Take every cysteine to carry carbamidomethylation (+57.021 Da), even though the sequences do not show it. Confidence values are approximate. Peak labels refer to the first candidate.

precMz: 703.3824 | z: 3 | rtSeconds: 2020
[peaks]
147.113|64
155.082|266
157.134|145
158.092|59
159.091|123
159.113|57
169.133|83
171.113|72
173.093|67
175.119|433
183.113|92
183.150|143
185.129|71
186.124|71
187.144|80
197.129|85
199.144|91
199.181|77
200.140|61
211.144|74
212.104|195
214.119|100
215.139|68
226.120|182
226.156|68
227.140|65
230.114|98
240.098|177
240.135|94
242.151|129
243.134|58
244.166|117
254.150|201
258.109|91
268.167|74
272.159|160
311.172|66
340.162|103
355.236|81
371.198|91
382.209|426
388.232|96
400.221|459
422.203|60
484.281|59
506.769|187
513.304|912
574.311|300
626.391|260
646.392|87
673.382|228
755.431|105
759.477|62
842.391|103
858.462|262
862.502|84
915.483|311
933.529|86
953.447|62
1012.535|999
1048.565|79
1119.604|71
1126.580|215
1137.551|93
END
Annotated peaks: a2 (157.134) | y1-NH3 (158.092) | y1 (175.119) | b2 (185.129) | internal GAE-H2O (240.098) | a3 (244.166) | b3-H2O (254.150) | internal GAE (258.109) | b3 (272.159) | internal QIL (355.236) | b4-H2O (382.209) | b4 (400.221) | b5 (513.304) | b6 (626.391)
Potential peptides:
  ALSQILLPLQGAEDADQAVR (0.90)
Modifications: none; Mass error: -0.9 ppm; Intensity explained: 36%; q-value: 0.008; Order taken from the database: A1-L2, L7-V19

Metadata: The sample was prepared from Nitrospira moscoviensis. Sample conditions: strain: M-1; genome: NZ_CP011801.1; material: cells; medium: NOB mineral salts medium with nitrite; setting: membrane bioreactor, steady state; extract: membrane protein fraction (DDM solubilised). Digestion: trypsin. Tandem mass spectra were obtained on Q Exactive.